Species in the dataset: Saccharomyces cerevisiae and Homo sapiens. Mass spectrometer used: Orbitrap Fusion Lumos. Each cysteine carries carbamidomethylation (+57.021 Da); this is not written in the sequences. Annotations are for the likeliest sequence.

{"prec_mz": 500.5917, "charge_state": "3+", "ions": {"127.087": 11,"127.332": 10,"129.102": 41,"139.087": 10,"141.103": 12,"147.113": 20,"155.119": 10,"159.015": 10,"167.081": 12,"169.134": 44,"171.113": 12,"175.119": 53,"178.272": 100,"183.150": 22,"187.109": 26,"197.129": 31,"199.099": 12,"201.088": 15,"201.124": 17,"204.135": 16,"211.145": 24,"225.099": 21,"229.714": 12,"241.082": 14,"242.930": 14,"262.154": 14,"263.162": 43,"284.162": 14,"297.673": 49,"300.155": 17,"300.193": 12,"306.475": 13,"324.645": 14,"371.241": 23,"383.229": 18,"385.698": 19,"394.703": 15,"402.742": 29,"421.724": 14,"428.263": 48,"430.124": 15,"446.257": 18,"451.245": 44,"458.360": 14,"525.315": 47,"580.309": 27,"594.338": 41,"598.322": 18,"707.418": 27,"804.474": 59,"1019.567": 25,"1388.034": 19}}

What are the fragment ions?
m/z 175.119: y1
m/z 371.241: y3
m/z 428.263: y4
m/z 525.315: y5
m/z 263.162: y5++
m/z 197.129: b2
m/z 284.162: b3
m/z 383.229: b4
m/z 598.322: b7
m/z 594.338: y6-H3PO4
m/z 297.673: y6-H3PO4++
m/z 707.418: y7-H3PO4
m/z 804.474: y8-H3PO4
m/z 402.742: y8-H3PO4++
m/z 446.257: y9-H3PO4++
m/z 1019.567: y11-H3PO4
m/z 580.309: b7-H2O
m/z 169.134: a2
m/z 171.113: internal VA
m/z 183.150: internal PL-CO
m/z 187.109: internal VS
m/z 211.145: internal PL

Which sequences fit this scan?
PVSVAGSPLS(+79.97)PGPVR
Conf.: high
Alternatives: none found

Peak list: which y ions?
y1, y3, y4 and y5.

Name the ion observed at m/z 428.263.
The ion at m/z 428.263 is y4, corresponding to the last 4 residues (GPVR), charge 1+.

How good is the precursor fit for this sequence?
We calculate m/z 500.5921, so the error is -0.8 ppm.